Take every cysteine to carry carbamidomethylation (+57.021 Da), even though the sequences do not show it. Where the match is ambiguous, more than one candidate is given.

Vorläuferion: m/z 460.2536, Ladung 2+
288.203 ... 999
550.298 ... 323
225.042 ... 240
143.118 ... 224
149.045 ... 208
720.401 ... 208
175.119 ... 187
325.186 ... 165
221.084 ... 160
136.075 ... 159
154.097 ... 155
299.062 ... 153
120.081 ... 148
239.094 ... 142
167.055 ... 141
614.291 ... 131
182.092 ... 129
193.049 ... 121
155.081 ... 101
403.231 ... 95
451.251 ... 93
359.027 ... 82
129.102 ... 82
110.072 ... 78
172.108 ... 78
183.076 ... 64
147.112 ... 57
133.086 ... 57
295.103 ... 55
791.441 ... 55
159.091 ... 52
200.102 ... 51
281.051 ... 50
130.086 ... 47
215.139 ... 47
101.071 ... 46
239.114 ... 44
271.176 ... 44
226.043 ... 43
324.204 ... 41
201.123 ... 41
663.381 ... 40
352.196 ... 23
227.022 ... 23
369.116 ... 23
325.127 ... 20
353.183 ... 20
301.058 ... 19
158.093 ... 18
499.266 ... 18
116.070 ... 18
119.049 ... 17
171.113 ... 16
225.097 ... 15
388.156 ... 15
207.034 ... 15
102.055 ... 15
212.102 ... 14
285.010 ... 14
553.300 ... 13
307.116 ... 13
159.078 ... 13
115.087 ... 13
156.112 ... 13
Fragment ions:
m/z 175.119: y1 +R
m/z 288.203: y2 +I
m/z 403.231: y3 +D
m/z 550.298: y4 +F
m/z 663.381: y5 +I
m/z 720.401: y6 +G
m/z 791.441: y7 +A
m/z 200.102: b2 +QA
m/z 158.093: y1-NH3
m/z 271.176: y2-NH3
m/z 182.092: b2-H2O
m/z 183.076: b2-NH3
m/z 239.114: b3-H2O
m/z 352.196: b4-H2O
m/z 353.183: b4-NH3
m/z 499.266: b5-H2O
m/z 614.291: b6-H2O
m/z 101.071: a1
m/z 172.108: a2
m/z 451.251: prec-H2O^2
m/z 143.118: internal-GI-CO
m/z 171.113: internal-GI
m/z 120.081: imm. F
Rank 1: QAGIFDIR, near certain
Modified residues: none
Molecular formula: C41H66N12O12
Monoisotopic mass: 918.4923 Da
Precursor error: +0.4 ppm
Measured neutral mass: 918.493 Da

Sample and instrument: Digested with trypsin. MS2 spectra: HCD, acquired on Q Exactive HF.